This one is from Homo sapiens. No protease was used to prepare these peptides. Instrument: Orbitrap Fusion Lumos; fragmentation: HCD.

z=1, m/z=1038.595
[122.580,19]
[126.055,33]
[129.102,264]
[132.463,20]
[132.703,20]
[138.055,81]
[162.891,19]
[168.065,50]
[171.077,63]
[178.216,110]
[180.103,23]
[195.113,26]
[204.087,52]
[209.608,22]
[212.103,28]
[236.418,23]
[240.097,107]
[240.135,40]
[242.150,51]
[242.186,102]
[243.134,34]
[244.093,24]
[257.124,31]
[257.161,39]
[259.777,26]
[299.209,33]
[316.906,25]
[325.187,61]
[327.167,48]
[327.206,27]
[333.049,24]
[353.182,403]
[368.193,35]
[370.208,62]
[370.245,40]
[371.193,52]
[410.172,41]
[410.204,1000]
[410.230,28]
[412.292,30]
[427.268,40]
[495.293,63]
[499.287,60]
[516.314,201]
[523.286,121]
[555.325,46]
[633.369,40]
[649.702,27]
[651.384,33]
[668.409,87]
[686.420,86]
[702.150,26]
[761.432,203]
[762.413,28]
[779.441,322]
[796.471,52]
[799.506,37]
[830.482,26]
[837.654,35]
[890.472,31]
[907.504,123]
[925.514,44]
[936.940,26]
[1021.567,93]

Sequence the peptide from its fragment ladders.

Neutral mass 1037.588 Da (precursor m/z 1038.595, 1+).

From a start of water plus a proton (19.018), the y ions read from the C-terminal end:
y(n) 516.314: +497.296 = a gap that this step does not resolve
y(n) 686.420: +170.106 = maybe A + V, or G + L/I; order not shown
y(n) 799.506: +113.086 = L/I
Step from the last y ion to MH+: 239.09 = a gap that this step does not resolve

b series | from N-terminus | start H+ (1.007):
b(n) 240.097: +239.090 = a gap that this step does not resolve
b(n) 353.182: +113.085 = L/I
b(n) 410.204: +57.022 = G
b(n) 523.286: +113.082 = L/I
b(n) 651.384: +128.098 = K
b(n) 779.441: +128.057 = Q
b(n) 907.504: +128.063 = Q
From the last b ion to the whole peptide (MH+, less water): 113.08 = L/I

That gives (239.090 Da)LGLKQQL; these steps do not settle the rest. L is written for L/I.

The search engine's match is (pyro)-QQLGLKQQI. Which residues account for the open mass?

(pyro)-QQ accounts for the 239.090 gap (calc. 239.091).
Peptide mass: 1037.587 Da (calculated).

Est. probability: 99%
Interpreted peaks: {"b4": 410.204, "b3": 353.182, "b7": 779.441, "b7-H2O": 761.432, "y4": 516.314, "b8": 907.504, "b5": 523.286, "b2": 240.097, "int(LK)": 242.186, "parent-NH3": 1021.567, "y6": 686.420, "a5": 495.293, "y3-H2O": 370.208, "a3": 325.187, "y4-NH3": 499.287, "y2-H2O": 242.150, "b6-H2O": 633.369, "int(LKQ)": 370.245, "int(GLKQ)": 427.268, "int(KQ)": 257.161, "y7": 799.506, "b6": 651.384, "int(GLK)": 299.209, "int(QQ)": 257.124, "b8-NH3": 890.472, "int(LGLK)": 412.292, "b7-NH3": 762.413, "a2": 212.103}